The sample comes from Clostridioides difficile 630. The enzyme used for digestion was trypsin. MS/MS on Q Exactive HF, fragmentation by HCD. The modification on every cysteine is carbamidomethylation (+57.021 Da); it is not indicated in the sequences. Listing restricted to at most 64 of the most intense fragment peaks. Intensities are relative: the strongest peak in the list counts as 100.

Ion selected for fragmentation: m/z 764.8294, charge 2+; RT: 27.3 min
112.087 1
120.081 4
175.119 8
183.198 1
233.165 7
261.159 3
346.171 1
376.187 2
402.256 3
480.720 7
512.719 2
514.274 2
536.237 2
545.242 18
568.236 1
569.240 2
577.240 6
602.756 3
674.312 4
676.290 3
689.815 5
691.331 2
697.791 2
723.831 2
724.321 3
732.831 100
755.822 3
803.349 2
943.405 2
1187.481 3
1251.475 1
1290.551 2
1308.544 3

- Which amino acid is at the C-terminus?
  R, arginine.

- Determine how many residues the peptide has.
  A total of 12 residues.

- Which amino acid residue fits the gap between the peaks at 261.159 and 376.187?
  Taking the difference yields 115.028, in agreement with aspartate (D), residue mass 115.027.

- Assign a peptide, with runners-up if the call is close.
  LFDEGM[Oxidation]ECEARR
Certainty: very strong

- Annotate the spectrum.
  175.119 -> y1, 402.256 -> y3, 691.331 -> y5, 512.719 -> y8^2, 577.240 -> y9^2, 261.159 -> b2, 376.187 -> b3, 514.274 -> y4-17, 803.349 -> y6-17, 480.720 -> y8-64^2, 545.242 -> y9-64^2, 568.236 -> y9-18^2, 1251.475 -> y10-17, 1290.551 -> b11-64, 233.165 -> a2, 732.831 -> prec-64^2, 755.822 -> prec-18^2, 112.087 -> imm R-17, 120.081 -> imm F

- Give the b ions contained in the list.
  b2 and b3.